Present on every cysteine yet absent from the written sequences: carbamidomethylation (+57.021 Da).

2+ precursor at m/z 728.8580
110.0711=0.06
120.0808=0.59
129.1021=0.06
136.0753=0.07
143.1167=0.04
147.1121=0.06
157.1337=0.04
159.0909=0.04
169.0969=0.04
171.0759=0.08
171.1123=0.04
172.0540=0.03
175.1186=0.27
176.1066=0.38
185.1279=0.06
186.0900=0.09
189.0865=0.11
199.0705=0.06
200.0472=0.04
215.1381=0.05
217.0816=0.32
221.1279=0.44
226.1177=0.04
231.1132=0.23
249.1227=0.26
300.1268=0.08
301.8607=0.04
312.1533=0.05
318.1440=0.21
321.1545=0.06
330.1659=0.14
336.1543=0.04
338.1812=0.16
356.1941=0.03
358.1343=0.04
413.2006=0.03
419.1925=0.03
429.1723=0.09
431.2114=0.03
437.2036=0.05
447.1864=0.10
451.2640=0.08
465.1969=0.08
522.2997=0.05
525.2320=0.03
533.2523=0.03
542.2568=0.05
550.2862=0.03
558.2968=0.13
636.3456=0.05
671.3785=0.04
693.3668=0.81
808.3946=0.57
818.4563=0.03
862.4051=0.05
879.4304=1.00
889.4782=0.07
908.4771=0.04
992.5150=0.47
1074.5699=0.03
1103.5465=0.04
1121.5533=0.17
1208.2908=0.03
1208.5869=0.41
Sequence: FTSELADGNAIYR (99%)
Molecular formula: C64H97N17O22; Theoretical neutral mass: 1455.6994 Da; Share of listed intensity explained: 80%; Cleavages seen: 11 of 12; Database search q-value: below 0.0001; Neutral mass: 1455.701 Da
Annotated peaks: 879.4304 y(8), 693.3668 y(6), 120.0808 F immonium, 808.3946 y(7), 992.5150 y(9), 221.1279 a(2), 1208.5869 y(11), 217.0816 SE internal, 175.1186 y(1), 249.1227 b(2), 231.1132 b(2)-18, 318.1440 b(3)-18, 1121.5533 y(10), 338.1812 y(2), 330.1659 SEL internal, 189.0865 TS internal, 447.1864 b(4)-18, 171.0759 TS-18 internal, 465.1969 b(4), 451.2640 y(3), 136.0753 Y immonium, 185.1279 LA internal, 199.0705 SE-18 internal, 321.1545 y(2)-17, 522.2997 y(4), 862.4051 y(8)-17, 636.3456 y(5), 312.1533 SEL-18 internal, 437.2036 a(4), 157.1337 LA-28 internal, 358.1343 ADGN internal, 336.1543 b(3), 1103.5465 y(10)-18, 356.1941 GNAI internal, 431.2114 y(8)-18(2+)

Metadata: Proteins were digested with trypsin. Mass spectrometer: Q Exactive. Fragmentation method: HCD.